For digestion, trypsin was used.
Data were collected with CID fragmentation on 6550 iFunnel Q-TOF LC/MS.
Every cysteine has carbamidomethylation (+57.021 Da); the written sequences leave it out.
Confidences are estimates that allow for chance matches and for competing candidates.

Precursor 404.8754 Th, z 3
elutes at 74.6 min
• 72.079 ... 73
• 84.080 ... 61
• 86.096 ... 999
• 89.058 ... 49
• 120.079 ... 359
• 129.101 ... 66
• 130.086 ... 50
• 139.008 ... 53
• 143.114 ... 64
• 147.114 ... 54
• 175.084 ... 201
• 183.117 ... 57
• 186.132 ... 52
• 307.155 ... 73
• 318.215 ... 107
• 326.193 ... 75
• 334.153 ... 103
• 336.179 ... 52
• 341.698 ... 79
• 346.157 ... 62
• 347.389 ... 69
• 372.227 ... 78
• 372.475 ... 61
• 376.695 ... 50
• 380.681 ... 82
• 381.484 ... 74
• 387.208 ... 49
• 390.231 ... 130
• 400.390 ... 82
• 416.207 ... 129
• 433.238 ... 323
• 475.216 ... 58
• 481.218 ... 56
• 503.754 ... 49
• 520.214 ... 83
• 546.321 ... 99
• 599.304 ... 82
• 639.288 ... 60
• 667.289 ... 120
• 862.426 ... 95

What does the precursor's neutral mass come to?
M = (m/z − 1.00728) × 3 = 1211.604 Da.

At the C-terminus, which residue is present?
Lysine [K].

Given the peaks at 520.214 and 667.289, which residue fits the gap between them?
Spacing 147.075 -> phenylalanine (F), residue mass 147.068.

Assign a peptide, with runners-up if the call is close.
- FWADFIDK[+43.0058]K	90%

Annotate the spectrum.
84.080 = K-17 immonium, 86.096 = L/I immonium, 120.079 = F immonium, 129.101 = y1-18, 130.086 = y1-17, 147.114 = y1, 318.215 = y2, 334.153 = b2, 416.207 = y3-17, 433.238 = y3, 520.214 = b4, 546.321 = y4, 639.288 = a5, 667.289 = b5, 862.426 = y7-17

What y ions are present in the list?
y1, y2, y3 and y4.

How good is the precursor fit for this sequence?
Compared with the calculated m/z (404.8731), the error amounts to +5.6 ppm.

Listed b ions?
b2, b4 and b5.

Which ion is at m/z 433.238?
Ion: y3. m/z: 433.238. Corresponds to the last 3 residues (DKK), charge 1+.